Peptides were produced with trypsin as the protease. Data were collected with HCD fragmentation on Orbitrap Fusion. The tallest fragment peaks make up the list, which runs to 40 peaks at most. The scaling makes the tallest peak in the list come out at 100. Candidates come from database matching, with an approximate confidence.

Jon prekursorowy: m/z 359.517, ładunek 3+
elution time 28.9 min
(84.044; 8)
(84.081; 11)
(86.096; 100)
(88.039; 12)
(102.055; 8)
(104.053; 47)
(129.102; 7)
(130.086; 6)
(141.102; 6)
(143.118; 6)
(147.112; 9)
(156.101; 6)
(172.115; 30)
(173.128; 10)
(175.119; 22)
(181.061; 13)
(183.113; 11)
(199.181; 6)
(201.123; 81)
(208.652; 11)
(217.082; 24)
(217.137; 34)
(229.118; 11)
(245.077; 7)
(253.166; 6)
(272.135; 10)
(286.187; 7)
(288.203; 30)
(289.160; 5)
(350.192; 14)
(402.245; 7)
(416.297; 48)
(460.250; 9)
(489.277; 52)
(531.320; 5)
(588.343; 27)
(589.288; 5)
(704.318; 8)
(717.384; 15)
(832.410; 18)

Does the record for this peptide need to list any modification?
Modifications to report: none.

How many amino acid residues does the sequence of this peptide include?
A total of 9 residues.

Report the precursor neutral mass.
1075.529 Da, the result of (m/z minus 1.00728) times 3.

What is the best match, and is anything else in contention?
MIDEGDLRK [99%]

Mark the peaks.
E-18 immonium at 84.044, K-17 immonium at 84.081, L/I immonium at 86.096, D immonium at 88.039, E immonium at 102.055, M immonium at 104.053, y1-18 at 129.102, y1-17 at 130.086, y1 at 147.112, internal ID-28 at 201.123, y3^2+ at 208.652, internal DE-28 at 217.082, a2 at 217.137, internal ID at 229.118, internal DE at 245.077, y2-17 at 286.187, y6-18^2+ at 350.192, y3 at 416.297, y4 at 531.320, y5 at 588.343, y6 at 717.384, y7 at 832.410

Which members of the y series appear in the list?
y1, y3, y4, y5, y6 and y7.

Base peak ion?
The ion L/I immonium accounts for m/z 86.096: the immonium ion of leucine or isoleucine.

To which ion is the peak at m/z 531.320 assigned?
Assignment for m/z 531.320: y4, i.e. the last 4 residues (DLRK), charge 1+.